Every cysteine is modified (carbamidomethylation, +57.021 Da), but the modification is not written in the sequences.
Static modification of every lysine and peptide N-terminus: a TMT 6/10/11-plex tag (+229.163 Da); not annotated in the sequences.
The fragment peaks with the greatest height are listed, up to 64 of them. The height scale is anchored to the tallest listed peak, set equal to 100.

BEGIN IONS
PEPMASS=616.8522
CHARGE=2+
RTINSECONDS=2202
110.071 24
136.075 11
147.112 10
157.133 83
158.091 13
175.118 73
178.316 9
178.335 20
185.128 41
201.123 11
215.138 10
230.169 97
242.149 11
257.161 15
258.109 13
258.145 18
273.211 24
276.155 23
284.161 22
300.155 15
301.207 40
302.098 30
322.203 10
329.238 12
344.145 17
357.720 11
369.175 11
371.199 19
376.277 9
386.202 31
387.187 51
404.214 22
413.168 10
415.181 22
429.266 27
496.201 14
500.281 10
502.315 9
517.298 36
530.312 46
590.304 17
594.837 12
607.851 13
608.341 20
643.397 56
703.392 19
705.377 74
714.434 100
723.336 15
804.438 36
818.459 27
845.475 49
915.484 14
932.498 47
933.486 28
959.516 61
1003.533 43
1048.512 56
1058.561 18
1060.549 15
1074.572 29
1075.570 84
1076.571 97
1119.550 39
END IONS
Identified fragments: 158.091 [y1-NH3] | 175.118 [y1] | 230.169 [tag ion] | 257.161 [y2-NH3] | 273.211 [a1] | 301.207 [b1] | 371.199 [y3-NH3] | 429.266 [b2] | 502.315 [a3] | 530.312 [b3] | 590.304 [y5] | 607.851 [prec-H2O^2] | 608.341 [prec-NH3^2] | 643.397 [b4] | 703.392 [y6] | 714.434 [b5] | 804.438 [y7] | 845.475 [b6] | 932.498 [y8] | 959.516 [b7]
Leading candidate: AQTLAMNVR (prob. 99%)
Cleavages seen: 8 of 8
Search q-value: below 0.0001
Source protein: MHC class I polypeptide-related sequence A (MICA, Q29983)
Protein positions: 158-166
Observed mass: 1231.690 Da
Order taken from the database: none

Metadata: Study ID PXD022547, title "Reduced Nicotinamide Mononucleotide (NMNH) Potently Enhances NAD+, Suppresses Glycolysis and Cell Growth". Sample origin: Homo sapiens. Recorded for this sample: material: cultured cells. Proteins were digested with trypsin. Fragmentation by HCD; spectra measured on Orbitrap Fusion Lumos.